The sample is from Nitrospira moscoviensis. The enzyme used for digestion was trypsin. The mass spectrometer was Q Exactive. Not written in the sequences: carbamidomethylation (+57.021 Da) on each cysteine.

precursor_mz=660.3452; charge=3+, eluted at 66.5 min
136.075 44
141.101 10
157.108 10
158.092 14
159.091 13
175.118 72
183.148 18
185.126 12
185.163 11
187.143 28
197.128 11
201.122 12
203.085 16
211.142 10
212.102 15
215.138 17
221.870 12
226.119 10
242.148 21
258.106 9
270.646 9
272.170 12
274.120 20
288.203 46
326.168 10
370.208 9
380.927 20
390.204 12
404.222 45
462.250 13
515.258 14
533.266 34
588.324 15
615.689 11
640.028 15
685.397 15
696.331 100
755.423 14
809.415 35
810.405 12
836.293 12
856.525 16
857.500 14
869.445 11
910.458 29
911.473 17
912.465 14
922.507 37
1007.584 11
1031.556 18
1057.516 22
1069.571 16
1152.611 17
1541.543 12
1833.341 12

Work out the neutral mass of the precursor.
1978.014 Da = 3 × (m/z − 1.00728).

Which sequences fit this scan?
IQQLRDPAFTLYESAAR
Conf.: 99%

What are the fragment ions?
175.12 y1
404.22 y4
533.27 y5
696.33 y6
809.42 y7
910.46 y8
1057.52 y9
869.45 y15 2+
242.15 b2
370.21 b3
922.51 b8
1069.57 b9
157.11 y1-H2O
158.09 y1-NH3
515.26 y5-H2O
1152.61 b10-H2O
187.14 int. TL-CO
197.13 int. TL-H2O
215.14 int. TL
136.08 immonium Y

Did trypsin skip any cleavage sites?
1; cleavage was missed after R5.